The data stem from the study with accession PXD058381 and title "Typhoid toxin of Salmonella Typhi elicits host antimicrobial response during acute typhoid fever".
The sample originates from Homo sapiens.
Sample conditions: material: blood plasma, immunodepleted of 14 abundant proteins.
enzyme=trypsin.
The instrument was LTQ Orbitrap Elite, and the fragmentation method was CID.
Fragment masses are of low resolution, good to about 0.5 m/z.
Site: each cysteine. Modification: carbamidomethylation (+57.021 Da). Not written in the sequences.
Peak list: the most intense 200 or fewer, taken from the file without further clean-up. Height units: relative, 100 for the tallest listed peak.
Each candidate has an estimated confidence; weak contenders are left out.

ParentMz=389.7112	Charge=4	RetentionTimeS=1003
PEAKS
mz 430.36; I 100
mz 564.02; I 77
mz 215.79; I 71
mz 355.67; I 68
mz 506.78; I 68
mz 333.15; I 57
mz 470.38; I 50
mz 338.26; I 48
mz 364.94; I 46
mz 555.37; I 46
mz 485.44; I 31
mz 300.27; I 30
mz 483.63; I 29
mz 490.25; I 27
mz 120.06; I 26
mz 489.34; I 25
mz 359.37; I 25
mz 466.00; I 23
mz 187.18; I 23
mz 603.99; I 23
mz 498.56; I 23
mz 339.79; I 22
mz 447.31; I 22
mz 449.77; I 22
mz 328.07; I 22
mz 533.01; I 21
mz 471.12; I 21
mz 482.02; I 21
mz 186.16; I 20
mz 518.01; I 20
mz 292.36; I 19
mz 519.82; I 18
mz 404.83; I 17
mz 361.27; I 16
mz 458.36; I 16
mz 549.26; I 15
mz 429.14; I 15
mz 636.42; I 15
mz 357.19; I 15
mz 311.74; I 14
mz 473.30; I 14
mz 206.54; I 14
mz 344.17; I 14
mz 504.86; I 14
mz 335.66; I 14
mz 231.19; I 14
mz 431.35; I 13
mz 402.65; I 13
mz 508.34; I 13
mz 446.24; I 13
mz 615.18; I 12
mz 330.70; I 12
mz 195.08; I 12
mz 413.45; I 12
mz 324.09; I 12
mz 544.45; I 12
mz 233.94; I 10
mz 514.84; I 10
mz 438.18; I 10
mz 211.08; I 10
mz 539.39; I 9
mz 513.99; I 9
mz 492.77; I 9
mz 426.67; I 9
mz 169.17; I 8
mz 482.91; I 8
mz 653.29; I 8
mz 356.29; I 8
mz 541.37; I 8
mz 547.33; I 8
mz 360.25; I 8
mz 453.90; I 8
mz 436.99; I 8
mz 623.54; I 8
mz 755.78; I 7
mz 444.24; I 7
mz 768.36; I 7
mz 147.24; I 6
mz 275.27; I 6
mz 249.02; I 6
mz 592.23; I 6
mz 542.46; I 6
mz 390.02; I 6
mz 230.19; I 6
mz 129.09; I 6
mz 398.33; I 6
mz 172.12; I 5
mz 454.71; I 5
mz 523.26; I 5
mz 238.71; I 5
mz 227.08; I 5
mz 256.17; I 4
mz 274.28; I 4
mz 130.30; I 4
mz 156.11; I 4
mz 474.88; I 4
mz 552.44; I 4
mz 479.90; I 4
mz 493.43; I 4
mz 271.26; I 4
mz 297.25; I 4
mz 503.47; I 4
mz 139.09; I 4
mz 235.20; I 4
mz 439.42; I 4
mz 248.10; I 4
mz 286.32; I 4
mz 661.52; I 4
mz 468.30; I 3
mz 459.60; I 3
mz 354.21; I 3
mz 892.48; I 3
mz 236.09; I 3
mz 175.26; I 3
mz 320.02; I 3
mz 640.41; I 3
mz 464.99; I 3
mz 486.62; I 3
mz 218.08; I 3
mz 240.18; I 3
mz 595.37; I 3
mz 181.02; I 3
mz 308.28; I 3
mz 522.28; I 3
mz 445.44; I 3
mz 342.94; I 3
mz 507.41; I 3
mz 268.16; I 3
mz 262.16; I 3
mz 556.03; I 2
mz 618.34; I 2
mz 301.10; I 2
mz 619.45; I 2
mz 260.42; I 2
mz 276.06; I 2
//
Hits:
  FSHVEKLGNNPVSK: 0.99
Molecular formula: C69H110N20O21; Backbone bonds with an ion: 8 of 13; Organism: Homo sapiens; Observed mass: 1554.816 Da
Marked peaks:
  430.36 y4
  564.02 b10++
  215.79 y4++
  506.78 b9++
  333.15 y3
  338.26 b9+++
  364.94 b6++
  300.27 b8+++
  120.06 immonium F
  449.77 b8++
  471.12 b4
  344.17 a3
  431.35 y4 13C
  544.45 y5
  147.24 y1
  235.20 b2